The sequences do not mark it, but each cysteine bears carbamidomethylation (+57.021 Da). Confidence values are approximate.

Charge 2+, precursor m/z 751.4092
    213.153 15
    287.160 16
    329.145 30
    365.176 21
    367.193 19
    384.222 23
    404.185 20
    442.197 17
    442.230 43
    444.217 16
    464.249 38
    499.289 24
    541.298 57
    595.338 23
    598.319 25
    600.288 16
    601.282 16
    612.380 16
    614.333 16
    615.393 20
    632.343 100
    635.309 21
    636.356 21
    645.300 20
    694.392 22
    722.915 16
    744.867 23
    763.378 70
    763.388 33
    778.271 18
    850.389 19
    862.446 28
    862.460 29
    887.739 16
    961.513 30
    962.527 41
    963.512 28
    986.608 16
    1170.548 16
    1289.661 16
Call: LVGGDVVVMPAPYGK (99%)
Modifications: none; Monoisotopic mass: 1500.8010 Da; Bond coverage: 8 of 14; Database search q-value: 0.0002; Measured neutral mass: 1500.804 Da; Order taken from the database: L1-V2, G3-D5, P10-A11, Y13-K15
Peak identities: int VGGD 329.145; y3 367.193; b5 442.230; y4 464.249; b6 541.298; y6 632.343; y7 763.378; y8 862.446; y9 961.513; y13 1289.661

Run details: Source species: Candidatus Lokiarchaeum ossiferum. Conditions of this sample: material: formaldehyde-crosslinked cell lysate; treatment: IgG beads (control); extract: immunoprecipitation, on-bead digest. Protease: trypsin. Spectra from timsTOF HT.